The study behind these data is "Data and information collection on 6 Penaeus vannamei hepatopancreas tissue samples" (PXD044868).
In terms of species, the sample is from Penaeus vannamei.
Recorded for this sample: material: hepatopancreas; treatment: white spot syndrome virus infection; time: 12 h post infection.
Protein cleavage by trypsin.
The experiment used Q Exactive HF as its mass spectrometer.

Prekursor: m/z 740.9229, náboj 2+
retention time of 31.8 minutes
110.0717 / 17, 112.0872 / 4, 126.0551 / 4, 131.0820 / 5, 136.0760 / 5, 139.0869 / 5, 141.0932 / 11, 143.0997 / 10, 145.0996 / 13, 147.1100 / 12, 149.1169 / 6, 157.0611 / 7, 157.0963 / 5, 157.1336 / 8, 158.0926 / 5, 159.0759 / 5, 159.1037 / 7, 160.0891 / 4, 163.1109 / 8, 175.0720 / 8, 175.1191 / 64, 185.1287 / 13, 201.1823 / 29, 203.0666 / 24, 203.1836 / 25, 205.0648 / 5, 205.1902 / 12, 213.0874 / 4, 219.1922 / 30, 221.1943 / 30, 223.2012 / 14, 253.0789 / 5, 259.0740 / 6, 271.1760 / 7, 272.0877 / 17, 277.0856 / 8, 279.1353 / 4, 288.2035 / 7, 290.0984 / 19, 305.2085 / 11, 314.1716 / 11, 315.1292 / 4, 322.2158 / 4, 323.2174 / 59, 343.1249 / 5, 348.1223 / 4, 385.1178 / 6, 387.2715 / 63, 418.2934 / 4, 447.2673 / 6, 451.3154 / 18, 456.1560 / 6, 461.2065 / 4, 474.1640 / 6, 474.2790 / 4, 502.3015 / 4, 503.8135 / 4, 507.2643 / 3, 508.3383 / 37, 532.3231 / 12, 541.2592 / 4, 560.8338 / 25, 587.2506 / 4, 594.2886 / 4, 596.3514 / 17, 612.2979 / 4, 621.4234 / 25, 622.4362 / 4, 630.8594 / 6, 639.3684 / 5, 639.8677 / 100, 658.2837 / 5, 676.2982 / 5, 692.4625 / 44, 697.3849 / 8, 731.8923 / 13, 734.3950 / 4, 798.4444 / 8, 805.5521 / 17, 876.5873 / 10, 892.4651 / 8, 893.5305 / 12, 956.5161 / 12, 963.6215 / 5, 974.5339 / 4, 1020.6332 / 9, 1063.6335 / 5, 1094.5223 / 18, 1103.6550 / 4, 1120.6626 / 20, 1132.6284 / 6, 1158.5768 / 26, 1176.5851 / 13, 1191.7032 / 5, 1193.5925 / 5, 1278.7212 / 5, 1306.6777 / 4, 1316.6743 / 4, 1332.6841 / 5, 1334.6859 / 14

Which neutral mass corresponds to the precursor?
1479.831 Da, the result of (m/z minus 1.00728) times 2.

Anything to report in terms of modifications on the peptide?
Yes. To report: oxidation on M4 and an iTRAQ 8-plex tag on K12.

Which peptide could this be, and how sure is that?
LAEM[+15.9949]GSAIALGK[+304.2054]
Certainty: confident

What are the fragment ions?
157.1336 a(2); 185.1287 b(2); 314.1716 b(3); 348.1223 int AEM[+15.9949]; 451.3154 y(1); 461.2065 b(4); 502.3015 y(8)-NH3++; 508.3383 y(2); 541.2592 b(6)-CH4SO; 587.2506 b(6)-H2O; 612.2979 b(7)-CH4SO; 621.4234 y(3); 639.8677 y(10)-H2O++; 658.2837 b(7)-H2O; 676.2982 b(7); 692.4625 y(4); 805.5521 y(5); 876.5873 y(6); 963.6215 y(7); 1020.6332 y(8); 1278.7212 y(10)-H2O